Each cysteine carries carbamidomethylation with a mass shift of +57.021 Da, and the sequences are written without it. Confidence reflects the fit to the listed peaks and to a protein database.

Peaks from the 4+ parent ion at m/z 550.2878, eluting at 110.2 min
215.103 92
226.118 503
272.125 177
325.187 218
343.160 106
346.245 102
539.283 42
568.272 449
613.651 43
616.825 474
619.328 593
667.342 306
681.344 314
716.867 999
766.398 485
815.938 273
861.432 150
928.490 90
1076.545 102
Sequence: VDGAPQVVAEGVSKEAAEDAKK [very strong, 99%]
Monoisotopic mass: 2197.1226 Da | Protein's organism: Pseudomonas putida | Measured neutral mass: 2197.122 Da | Stretches of unproven order: V1-D2, P5-Q6, G11-V12, S13-K14, E15-D19, A20-K22
Assignments: y14++ at 716.867; y18+++ at 619.328; internal PQ at 226.118; b8 at 766.398; y12++ at 616.825; b6 at 568.272; y13++ at 681.344; b7 at 667.342; y16++ at 815.938; internal PQV at 325.187; b3 at 272.125; y8 at 861.432; b4 at 343.160; y10 at 1076.545; y3 at 346.245; b2 at 215.103; y18++ at 928.490

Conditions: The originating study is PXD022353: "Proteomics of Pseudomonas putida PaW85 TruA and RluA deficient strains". The specimen is from Pseudomonas putida KT2440. Experimental condition: strain: PaW85 (KT2440 isogenic); material: whole cells; genotype: wild type; medium: M9 glucose + casamino acids; time: mid-log phase. The peptides result from digestion with trypsin. Instrument for these spectra: LTQ Orbitrap XL.